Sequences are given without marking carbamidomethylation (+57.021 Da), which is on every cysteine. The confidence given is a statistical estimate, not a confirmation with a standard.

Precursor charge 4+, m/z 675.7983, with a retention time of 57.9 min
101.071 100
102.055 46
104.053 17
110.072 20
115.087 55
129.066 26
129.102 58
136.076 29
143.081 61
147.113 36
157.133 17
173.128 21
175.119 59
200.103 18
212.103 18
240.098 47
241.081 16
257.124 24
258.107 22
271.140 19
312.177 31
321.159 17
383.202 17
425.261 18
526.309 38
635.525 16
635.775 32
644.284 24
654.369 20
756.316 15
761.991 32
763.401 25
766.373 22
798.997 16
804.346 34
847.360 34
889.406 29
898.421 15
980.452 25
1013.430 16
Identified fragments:
175.119	y1 +R
312.177	y2 +H
425.261	y3 +L
526.309	y4 +T
654.369	y5 +Q
143.081	b2 +AA
271.140	b3 +Q
383.202	y6-H2O(2+)
1013.430	y16-H2O(2+)
115.087	a2
101.071	immonium Q
102.055	immonium E
110.072	immonium H
Matches:
* AAQQQEEQEEKEEEDDEQTLHR selected as M+1 (very likely)
Mods: none | Monoisotopic mass: 2698.1590 Da | Explained intensity: 42% | Source protein: Immunoglobulin-binding protein 1 (IGBP1, P78318) | Protein positions: 296-317 | Protein's organism: Homo sapiens | Precursor neutral mass: 2699.164 Da (M+1 peak) | Order taken from the database: Q4-E17

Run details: Organism: Homo sapiens. Conditions of this sample: strain: primary erythroid progenitor (CFU-E) cells; material: whole cell lysate; clinical group: healthy donor; treatment: unstimulated, growth factor deprived; method: label-free LC-MS/MS, Q Exactive. Enzyme used for proteolysis: trypsin. Precursor fragmentation: HCD.